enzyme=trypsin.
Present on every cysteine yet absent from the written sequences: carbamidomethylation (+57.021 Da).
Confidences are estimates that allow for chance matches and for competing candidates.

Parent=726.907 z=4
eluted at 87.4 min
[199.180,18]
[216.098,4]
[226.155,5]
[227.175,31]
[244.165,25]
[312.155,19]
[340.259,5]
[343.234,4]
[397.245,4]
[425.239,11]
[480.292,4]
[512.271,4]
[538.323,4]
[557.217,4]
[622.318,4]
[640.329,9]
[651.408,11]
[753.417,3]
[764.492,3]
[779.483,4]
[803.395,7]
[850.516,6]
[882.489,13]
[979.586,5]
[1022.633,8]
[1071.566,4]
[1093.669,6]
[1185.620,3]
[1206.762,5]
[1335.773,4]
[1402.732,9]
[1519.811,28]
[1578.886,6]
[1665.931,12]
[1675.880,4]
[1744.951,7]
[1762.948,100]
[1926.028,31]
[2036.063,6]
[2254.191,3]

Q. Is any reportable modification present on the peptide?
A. No, none to report.

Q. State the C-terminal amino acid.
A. Lysine [K].

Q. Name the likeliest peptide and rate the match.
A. ILIPVDLSQYPSNEELASTLLKHVPK (firm)

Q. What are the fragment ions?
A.
m/z 1762.95: y16
m/z 1926.03: y17
m/z 227.18: b2
m/z 244.17: y2
m/z 312.16: int. PVD
m/z 199.18: a2
m/z 1665.93: y15
m/z 425.24: int. IPVD
m/z 651.41: b6
m/z 640.33: int. PVDLSQ
m/z 1022.63: y9
m/z 1744.95: y16-H2O
m/z 1093.67: y10
m/z 1578.89: y14
m/z 2036.06: y18-H2O
m/z 979.59: b9
m/z 1206.76: y11
m/z 340.26: b3
m/z 226.16: y2-H2O
m/z 480.29: y4
m/z 216.10: int. SQ
m/z 557.22: int. PSNEE
m/z 343.23: y3
m/z 512.27: int. PVDLS
m/z 764.49: b7
m/z 2254.19: y20